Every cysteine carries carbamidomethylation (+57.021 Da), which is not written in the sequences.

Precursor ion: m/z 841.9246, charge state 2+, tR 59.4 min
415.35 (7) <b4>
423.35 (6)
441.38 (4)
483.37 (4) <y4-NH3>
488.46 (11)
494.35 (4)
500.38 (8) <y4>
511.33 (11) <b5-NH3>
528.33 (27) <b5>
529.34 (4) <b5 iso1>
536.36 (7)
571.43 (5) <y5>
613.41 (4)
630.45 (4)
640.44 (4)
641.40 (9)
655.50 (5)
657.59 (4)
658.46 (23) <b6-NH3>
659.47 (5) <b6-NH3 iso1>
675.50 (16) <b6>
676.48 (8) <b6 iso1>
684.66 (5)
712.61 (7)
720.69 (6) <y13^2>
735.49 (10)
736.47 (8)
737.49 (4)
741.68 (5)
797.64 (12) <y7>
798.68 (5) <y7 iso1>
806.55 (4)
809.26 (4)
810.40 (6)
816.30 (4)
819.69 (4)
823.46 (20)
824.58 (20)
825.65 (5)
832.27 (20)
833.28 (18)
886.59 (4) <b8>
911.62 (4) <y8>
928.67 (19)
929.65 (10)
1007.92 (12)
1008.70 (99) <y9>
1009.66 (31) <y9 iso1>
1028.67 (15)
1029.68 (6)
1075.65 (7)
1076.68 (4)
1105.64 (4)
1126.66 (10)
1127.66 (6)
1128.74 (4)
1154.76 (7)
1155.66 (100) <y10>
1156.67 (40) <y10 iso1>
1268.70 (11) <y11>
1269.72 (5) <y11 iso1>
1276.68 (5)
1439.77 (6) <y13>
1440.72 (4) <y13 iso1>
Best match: NEGNIFPNPEATFVK(+6) (99%)
Molecular formula: C70[13C]6H113N19O24
Monoisotopic mass: 1681.8407 Da
Error: -3.6 ppm
Matched intensity: 59%
Species: Homo sapiens

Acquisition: The sample originates from Homo sapiens. Sample conditions: strain: HCT116; material: cells; treatment: anti-FLAG immunoprecipitation (iChIP of p16INK4A locus). The proteins were cleaved with trypsin. Which instrument and fragmentation? LTQ Orbitrap Velos and CID. MS2 resolution: low (0.5 m/z tolerance).